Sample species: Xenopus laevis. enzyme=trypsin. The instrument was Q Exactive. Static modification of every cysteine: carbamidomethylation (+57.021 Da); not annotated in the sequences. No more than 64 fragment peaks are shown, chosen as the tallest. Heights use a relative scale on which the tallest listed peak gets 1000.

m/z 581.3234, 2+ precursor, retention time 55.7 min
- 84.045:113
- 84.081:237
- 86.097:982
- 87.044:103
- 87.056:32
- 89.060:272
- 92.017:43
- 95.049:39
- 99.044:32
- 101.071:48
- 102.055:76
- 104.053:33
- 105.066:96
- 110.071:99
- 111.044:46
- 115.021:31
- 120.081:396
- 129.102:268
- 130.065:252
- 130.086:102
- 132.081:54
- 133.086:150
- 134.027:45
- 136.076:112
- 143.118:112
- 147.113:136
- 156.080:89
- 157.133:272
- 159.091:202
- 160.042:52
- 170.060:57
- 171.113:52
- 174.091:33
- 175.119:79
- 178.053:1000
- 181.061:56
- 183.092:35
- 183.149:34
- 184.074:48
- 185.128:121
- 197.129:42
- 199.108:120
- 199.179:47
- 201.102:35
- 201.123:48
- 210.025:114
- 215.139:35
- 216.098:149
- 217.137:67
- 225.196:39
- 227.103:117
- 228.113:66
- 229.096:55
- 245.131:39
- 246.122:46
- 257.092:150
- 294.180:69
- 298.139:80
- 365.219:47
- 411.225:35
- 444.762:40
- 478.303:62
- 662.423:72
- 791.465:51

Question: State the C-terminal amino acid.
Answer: Lysine, written K.

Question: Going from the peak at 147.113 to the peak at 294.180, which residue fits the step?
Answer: The spacing comes out at 147.067. That corresponds to phenylalanine (F), residue mass 147.068.

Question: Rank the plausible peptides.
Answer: WSPEAILAFK 90%

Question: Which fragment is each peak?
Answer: 84.045 (E-H2O immonium); 84.081 (K-NH3 immonium); 86.097 (L/I immonium); 102.055 (E immonium); 120.081 (F immonium); 129.102 (y1-H2O); 130.086 (y1-NH3); 147.113 (y1); 159.091 (W immonium); 246.122 (a2); 294.180 (y2); 298.139 (internal PEA); 365.219 (y3); 411.225 (internal PEAI); 444.762 (y8^2); 478.303 (y4); 662.423 (y6); 791.465 (y7)